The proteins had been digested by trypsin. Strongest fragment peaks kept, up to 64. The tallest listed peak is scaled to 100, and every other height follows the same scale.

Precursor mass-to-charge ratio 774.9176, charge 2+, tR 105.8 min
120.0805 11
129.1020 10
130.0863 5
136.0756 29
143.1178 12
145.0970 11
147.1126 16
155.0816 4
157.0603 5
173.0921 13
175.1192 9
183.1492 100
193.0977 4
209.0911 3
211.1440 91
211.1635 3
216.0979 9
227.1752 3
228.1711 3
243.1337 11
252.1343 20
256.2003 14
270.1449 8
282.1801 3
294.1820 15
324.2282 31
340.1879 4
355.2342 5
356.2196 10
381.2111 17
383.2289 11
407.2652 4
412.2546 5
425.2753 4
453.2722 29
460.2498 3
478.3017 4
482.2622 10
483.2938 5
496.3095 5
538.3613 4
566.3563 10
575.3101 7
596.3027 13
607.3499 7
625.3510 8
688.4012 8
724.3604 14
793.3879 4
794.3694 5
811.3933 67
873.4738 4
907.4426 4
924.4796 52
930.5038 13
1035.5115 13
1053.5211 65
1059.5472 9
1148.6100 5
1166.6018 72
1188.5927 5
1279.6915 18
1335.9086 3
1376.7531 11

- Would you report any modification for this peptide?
  Negative.

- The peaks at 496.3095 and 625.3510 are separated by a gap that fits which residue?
  The distance between the peaks is 129.0415, which fits the residue mass of glutamate (E), 129.0426.

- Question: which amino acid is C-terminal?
  It is lysine (K).

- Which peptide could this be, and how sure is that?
  ATPLLELSQNTSFK (confidence 99%)

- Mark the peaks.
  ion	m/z
imm(F)	120.0805
y1-H2O	129.1020
y1-NH3	130.0863
a2	145.0970
y1	147.1126
b2-H2O	155.0816
b2	173.0921
internal PL-CO	183.1492
internal PL	211.1440
internal SQ	216.0979
internal LL	227.1752
internal LE	243.1337
b3-H2O	252.1343
b3	270.1449
y2	294.1820
internal PLL	324.2282
a4	355.2342
internal LLE	356.2196
y3	381.2111
b4	383.2289
internal TPLL	425.2753
internal PLLE	453.2722
b5-H2O	478.3017
y4	482.2622
b5	496.3095
internal PLLEL	566.3563
y5	596.3027
b6-H2O	607.3499
b6	625.3510
y6	724.3604
y7-H2O	793.3879
y7-NH3	794.3694
y7	811.3933
y8-NH3	907.4426
y8	924.4796
y9-H2O	1035.5115
y9	1053.5211
y10	1166.6018
y11	1279.6915
y12	1376.7531

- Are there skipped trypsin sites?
  Count: 0.

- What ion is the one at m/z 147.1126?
  The peak at m/z 147.1126 is y1: the last residue (K), charge 1+.

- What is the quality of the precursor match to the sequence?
  Theoretical m/z = 774.9170, thus error = +0.7 ppm.

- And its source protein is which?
  Alpha-(1,3)-fucosyltransferase (fucTa, Q9L8S4, Helicobacter pylori), residues 427 to 440; it is shared, with other genes numbering 5.